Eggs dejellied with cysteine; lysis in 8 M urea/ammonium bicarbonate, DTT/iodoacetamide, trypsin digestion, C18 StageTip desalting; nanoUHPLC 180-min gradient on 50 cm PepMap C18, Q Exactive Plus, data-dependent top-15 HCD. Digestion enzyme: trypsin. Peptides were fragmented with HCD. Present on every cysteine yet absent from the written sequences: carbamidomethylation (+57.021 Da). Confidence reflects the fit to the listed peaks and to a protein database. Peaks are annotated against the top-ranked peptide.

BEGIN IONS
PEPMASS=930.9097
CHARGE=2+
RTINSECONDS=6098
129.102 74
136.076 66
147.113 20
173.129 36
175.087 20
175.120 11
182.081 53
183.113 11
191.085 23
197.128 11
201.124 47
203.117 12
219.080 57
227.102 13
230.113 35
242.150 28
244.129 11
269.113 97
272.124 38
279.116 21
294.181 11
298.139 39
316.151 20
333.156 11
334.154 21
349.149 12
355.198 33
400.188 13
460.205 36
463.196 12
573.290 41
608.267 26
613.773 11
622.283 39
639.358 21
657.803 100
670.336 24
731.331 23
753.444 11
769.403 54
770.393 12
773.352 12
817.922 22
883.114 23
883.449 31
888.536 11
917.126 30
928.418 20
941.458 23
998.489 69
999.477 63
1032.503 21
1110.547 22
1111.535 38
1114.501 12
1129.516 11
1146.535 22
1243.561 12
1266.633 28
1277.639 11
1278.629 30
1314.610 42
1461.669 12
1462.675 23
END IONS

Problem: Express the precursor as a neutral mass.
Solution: 1859.805 Da, obtained as 2 × (m/z − 1.00728).

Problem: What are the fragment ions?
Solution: 182.081 y1+ +Y; 269.113 y2+ +S; 201.124 b2+ +VT; 316.151 b3+ +D; 670.336 b6+ +PEK; 769.403 b7+ +V; 941.458 b9+ +GD; 998.489 b10+ +G; 1129.516 b11+ +M; 1243.561 b12+ +N; 622.283 b12++; 1314.610 b13+ +A; 657.803 b13++; 1461.669 b14+ +F; 731.331 b14++; 183.113 b2-H2O+; 298.139 b3-H2O+; 613.773 b12-NH3++; 173.129 a2+; 191.085 int(MS-CO); 219.080 int(MS); 227.102 int(PE); 272.124 int(VGD); 279.116 int(FM); 333.156 int(NAF); 355.198 int(PEK); 136.076 imm. Y

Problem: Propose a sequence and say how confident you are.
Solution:
  VTDPEKVGDGMNAFMSY, secure